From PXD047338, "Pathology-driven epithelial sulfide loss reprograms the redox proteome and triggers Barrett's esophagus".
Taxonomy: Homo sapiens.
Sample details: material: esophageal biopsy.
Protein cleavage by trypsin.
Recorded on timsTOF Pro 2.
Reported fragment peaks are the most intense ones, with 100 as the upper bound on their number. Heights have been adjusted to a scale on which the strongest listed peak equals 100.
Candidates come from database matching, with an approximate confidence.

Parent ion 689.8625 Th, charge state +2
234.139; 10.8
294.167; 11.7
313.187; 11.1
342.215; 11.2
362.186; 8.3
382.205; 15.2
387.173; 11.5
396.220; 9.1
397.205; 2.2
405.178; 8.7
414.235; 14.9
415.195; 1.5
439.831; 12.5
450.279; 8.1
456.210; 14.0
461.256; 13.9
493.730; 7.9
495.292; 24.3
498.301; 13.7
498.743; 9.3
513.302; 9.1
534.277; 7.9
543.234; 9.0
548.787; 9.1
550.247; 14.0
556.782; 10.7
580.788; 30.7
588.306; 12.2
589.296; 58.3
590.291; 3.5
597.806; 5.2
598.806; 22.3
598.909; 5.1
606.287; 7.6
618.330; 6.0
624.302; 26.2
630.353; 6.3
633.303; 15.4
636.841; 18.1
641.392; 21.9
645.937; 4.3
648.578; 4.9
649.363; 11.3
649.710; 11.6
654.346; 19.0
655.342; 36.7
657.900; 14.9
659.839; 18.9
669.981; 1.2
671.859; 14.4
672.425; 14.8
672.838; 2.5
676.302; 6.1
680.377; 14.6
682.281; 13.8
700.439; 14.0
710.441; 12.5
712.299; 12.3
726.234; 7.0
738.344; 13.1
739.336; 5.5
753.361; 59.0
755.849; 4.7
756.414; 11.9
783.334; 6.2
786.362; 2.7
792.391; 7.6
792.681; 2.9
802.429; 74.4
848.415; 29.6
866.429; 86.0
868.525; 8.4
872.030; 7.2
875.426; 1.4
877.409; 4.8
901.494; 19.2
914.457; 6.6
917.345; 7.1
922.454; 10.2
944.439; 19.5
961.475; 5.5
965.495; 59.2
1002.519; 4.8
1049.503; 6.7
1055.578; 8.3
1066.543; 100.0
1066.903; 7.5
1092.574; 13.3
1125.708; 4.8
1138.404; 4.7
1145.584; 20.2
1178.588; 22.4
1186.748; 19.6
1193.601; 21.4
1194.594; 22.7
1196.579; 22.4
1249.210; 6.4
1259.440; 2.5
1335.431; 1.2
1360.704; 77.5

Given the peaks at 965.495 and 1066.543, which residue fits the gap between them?
The separation is 101.048, consistent with threonine (T) at residue mass 101.048.

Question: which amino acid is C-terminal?
K (lysine).

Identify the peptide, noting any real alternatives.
{"ALQTVIEM[+15.9949]KDSK": "99%"}

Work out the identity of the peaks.
313.19 = b3 | 396.22 = b4-H2O | 397.21 = b4-NH3 | 405.18 = internal EM[+15.9949]K | 414.24 = b4 | 495.29 = b5-H2O | 513.30 = b5 | 589.30 = y10-NH3++ | 597.81 = y10++ | 606.29 = y5-H2O | 624.30 = y5 | 654.35 = y11++ | 802.43 = y7-CH4SO | 848.42 = y7-H2O | 866.43 = y7 | 901.49 = y8-CH4SO | 965.50 = y8 | 1066.54 = y9 | 1145.58 = b10 | 1194.59 = y10

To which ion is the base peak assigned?
m/z: 1066.543 | Ion: y9 | Description: the last 9 residues (TVIEMKDSK), charge 1+